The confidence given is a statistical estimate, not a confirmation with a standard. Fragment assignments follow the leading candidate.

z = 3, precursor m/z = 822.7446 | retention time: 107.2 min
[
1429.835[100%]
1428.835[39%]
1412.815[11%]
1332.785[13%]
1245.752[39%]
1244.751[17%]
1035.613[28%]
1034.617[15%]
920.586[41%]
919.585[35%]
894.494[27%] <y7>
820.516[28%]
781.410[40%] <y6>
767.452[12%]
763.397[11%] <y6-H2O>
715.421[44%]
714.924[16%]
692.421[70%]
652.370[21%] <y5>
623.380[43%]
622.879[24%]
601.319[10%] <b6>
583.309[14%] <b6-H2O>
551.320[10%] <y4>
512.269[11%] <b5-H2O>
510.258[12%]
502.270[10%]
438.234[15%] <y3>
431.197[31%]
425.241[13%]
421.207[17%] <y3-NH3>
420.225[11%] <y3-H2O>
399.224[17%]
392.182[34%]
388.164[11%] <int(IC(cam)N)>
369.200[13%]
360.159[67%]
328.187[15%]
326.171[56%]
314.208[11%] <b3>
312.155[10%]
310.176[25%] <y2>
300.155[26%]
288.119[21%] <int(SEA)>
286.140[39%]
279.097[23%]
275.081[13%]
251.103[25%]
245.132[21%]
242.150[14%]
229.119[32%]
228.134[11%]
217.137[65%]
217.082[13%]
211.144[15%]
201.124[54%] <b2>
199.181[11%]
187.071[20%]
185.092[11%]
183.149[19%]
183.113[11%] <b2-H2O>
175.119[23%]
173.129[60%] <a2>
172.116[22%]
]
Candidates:
1. SLLSEAIC(cam)NLDNNQIETLQYK (90%)
Chemical formula: C105H172N28O38S
Calculated monoisotopic mass: 2465.2108 Da
Explained intensity: 23%
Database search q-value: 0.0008
Likely interfering peptide: MLDAVIDYLPSPLDVKPIIGHR/3 at m/z 821.45, with 175.119 [y1], 245.132 [b2], 360.159 [b3], 369.200 [y3], 431.197 [b4], 692.421 [y6], 820.516 [y7], 919.585 [y8], 1034.617 [y9], 1244.751 [y11], 1428.835 [y13]

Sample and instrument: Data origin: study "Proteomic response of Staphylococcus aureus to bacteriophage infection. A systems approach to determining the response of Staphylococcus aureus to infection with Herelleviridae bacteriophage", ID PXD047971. Organism of origin: Staphylococcus aureus. Recorded for this sample: strain: SA191REV (sequence type 239); material: cells; medium: LB. Proteolytic enzyme: trypsin. The mass spectrometer used for acquisition was Q Exactive HF.